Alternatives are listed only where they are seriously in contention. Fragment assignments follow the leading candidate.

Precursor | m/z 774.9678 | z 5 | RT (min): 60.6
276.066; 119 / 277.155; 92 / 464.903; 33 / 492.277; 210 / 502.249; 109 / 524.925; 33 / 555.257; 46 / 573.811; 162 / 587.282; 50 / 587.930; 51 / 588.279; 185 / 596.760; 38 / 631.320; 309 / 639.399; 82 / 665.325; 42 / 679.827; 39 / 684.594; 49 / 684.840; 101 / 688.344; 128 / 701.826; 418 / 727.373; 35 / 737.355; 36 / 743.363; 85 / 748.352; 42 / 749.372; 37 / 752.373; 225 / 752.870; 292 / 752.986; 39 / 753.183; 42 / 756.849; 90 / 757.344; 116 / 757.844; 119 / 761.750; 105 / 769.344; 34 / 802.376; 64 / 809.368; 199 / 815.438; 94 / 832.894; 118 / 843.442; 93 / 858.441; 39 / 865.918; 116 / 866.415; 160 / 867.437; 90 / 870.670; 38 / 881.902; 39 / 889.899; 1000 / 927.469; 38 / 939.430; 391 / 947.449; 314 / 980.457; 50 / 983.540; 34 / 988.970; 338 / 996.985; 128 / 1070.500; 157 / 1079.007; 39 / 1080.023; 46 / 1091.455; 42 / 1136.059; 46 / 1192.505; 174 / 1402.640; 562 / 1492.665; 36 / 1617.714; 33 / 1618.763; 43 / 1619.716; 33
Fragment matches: 665.325 -> y5 | 802.376 -> y6 +H | 1091.455 -> y8 +EC(cam) | 1192.505 -> y9 +T | 596.760 -> y9^2 | 1402.640 -> y11 +PI | 701.826 -> y11^2 | 1617.714 -> y13 +SQ | 809.368 -> y13^2 | 865.918 -> y14^2 +I | 947.449 -> y15^2 +Y | 996.985 -> y16^2 +V | 983.540 -> b9 | 492.277 -> b9^2 | 573.811 -> b10^2 +Y | 631.320 -> b11^2 +D | 688.344 -> b12^2 +N | 752.373 -> b13^2 +Q | 555.257 -> b14^3 +C(cam) | 889.899 -> b15^2 +D | 939.430 -> b16^2 +V | 988.970 -> b17^2 +V | 1070.500 -> b18^2 +Y | 756.849 -> y12-H2O^2 | 757.344 -> y12-NH3^2 | 1492.665 -> y24-H2O^2 | 679.827 -> b12-NH3^2 | 743.363 -> b13-H2O^2 | 980.457 -> b17-NH3^2 | 276.066 -> internal C(cam)D | 277.155 -> internal YI | 752.870 -> b13^2 iso1 | 757.844 -> y12-NH3^2 iso1 | 866.415 -> y14^2 iso1
Top hit: RASGLRINDYDNQC(cam)DVVYISQPITEC(cam)HFENQK isolated at M+1
Confidence: 0.90
Other possibilities: none in contention
Elemental formula: C164H253N49O56S2; Share of listed intensity explained: 78%; Observed mass: 3869.803 Da (M+1 peak); Stretches of unproven order: R1-D9, S20-Q21, P22-I23, E25-C26, F28-K32

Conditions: Biological source: Homo sapiens. Experimental condition: strain: U2OS; treatment: hydroxyurea; time: 24 h; extract: His10-SUMO-2 conjugate purification (denaturing). The data were collected using HCD fragmentation.